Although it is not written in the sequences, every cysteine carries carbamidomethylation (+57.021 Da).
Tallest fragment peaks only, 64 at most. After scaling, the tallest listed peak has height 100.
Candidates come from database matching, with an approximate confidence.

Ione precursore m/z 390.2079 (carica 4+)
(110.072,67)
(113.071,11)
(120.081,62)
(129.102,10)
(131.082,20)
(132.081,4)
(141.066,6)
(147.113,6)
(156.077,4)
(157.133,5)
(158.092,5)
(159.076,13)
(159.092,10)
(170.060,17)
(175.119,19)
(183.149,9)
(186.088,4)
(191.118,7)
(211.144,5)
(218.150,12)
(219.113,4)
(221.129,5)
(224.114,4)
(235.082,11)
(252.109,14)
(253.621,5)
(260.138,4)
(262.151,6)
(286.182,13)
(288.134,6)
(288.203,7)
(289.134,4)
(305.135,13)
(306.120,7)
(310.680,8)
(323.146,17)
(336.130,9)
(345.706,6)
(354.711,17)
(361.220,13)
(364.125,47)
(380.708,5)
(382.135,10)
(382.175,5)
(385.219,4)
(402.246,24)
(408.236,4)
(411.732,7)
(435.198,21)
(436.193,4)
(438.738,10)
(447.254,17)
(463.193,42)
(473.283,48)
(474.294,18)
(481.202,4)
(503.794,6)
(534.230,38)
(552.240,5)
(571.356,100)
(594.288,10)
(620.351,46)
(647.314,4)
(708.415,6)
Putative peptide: EDHVALANHPIVSR (0.99)
Modifications: none
Chemical formula: C67H108N22O21
Mass error: -2.2 ppm
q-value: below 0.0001
Peak identities: immonium H at 110.07, y_1-NH3 at 158.09, y_1 at 175.12, PI-CO internal at 183.15, AN internal at 186.09, PI internal at 211.14, NH-CO internal at 224.11, NH internal at 252.11, y_2 at 262.15, y_5++ at 286.18, ANH internal at 323.15, y_6-H2O++ at 345.71, y_6++ at 354.71, y_3 at 361.22, b_3-H2O at 364.13, b_3 at 382.14, y_7++ at 411.73, y_8-NH3++ at 438.74, y_8++ at 447.25, b_4-H2O at 463.19, b_4 at 481.20, y_9++ at 503.79, b_5-H2O at 534.23, b_5 at 552.24, y_5 at 571.36, b_6-H2O at 647.31, y_6 at 708.42

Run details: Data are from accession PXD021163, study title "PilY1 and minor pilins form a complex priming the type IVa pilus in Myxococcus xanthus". Organism(s): Myxococcus xanthus DK 1622. Conditions of this sample: strain: DK1622 derivative. Digestion of the proteins employed trypsin. For these measurements the instrument was Q Exactive.